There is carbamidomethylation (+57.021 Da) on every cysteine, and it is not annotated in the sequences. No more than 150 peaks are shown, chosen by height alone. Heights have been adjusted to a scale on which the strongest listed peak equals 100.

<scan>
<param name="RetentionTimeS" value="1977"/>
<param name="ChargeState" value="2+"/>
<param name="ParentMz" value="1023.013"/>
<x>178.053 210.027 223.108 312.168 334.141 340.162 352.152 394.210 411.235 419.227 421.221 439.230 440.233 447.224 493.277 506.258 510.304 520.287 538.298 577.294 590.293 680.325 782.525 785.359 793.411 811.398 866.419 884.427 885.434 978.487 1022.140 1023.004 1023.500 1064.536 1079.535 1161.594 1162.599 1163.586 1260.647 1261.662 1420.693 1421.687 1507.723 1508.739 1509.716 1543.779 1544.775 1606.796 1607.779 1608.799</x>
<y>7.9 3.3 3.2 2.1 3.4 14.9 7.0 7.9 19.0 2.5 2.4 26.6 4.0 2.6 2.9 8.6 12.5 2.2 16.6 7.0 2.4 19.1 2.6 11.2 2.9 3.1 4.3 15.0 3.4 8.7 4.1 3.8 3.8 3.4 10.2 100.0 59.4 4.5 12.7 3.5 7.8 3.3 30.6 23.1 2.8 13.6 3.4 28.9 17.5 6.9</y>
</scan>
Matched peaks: 419.227 y4 | 506.258 y5 | 577.294 y6 | 811.398 y8 | 1064.536 y11 | 1161.594 y12 | 1260.647 y13 | 1420.693 y14 | 1507.723 y15 | 1606.796 y16 | 340.162 b5 | 439.230 b6 | 538.298 b7 | 785.359 b9 | 884.427 b10 | 421.221 b6-H2O | 520.287 b7-H2O | 866.419 b10-H2O | 312.168 a5 | 411.235 a6 | 510.304 a7 | 1023.004 p(2+) | 440.233 b6 M+1 | 885.434 b10 M+1 | 1023.500 p(2+) M+1 | 1162.599 y12 M+1 | 1421.687 y14 M+1 | 1508.739 y15 M+1
What it could be:
- GGGPAVVSCVPGPVYAASSGQK (confidence 99%)
Molecular formula: C88H141N25O29S | Theoretical neutral mass: 2044.0048 Da | Cleavages seen: 11 of 21 | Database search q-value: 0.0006 | Source protein: Lysyl oxidase homolog 3 (LOXL3, P58215) | Taxon: Homo sapiens | Precursor neutral mass: 2044.011 Da | Peptide ends: one end was not made by the enzyme | Stretches of unproven order: G1-A5, G12-V14, Y15-A16, S19-K22

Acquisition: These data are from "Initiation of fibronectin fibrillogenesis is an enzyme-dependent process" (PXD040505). The sample analysed here came from Homo sapiens. Proteins reduced with DTT, alkylated with iodoacetamide, trypsin digested in solution or in gel; C18 desalting; reverse-phase nanoLC on a Reprosil capillary; Q Exactive Plus or HF, positive mode, top 10 or top 18 HCD; MaxQuant or Andromeda search with lysine oxidation as a variable modification. Proteins were subjected to digestion with trypsin. The data were collected using HCD fragmentation.